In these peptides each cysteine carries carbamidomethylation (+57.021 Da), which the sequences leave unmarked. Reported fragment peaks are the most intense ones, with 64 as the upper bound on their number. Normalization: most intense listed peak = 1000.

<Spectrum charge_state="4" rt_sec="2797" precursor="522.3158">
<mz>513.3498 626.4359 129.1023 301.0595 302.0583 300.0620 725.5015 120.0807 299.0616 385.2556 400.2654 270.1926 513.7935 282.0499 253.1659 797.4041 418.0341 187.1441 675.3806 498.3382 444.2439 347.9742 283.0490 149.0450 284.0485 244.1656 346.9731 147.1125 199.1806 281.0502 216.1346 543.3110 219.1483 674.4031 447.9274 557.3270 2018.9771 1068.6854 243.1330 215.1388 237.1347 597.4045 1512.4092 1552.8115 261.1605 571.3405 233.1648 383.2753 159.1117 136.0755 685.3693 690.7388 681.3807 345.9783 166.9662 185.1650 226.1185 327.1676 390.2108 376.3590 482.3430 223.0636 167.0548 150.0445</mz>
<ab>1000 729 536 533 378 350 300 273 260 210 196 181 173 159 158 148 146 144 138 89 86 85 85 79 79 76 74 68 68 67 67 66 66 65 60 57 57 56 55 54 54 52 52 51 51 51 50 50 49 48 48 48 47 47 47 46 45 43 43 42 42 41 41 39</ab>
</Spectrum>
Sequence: VSKEIFNKATLEVILRPK as its M+1 isotope
Reliability: 0.90
Monoisotopic mass: 2084.2358 Da | Source protein: Exosome complex component RRP46 (EXOSC5, Q9NQT4) | Residues: 66-83 | Neutral mass: 2085.234 Da (M+1 peak) | Residues the ladder does not order: V1-E4, F6-A9, T10-E12
What each peak is:
m/z 147.1125: y1
m/z 244.1656: y2
m/z 400.2654: y3
m/z 513.3498: y4
m/z 626.4359: y5
m/z 725.5015: y6
m/z 1068.6854: y9
m/z 444.2439: b4
m/z 557.3270: b5
m/z 129.1023: y1-H2O
m/z 159.1117: a2
m/z 383.2753: internal ILR
m/z 390.2108: internal FNK
m/z 482.3430: internal VILR
m/z 120.0807: F immonium

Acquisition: Derived from Homo sapiens. Digest: trypsin. Method used for fragmentation: HCD.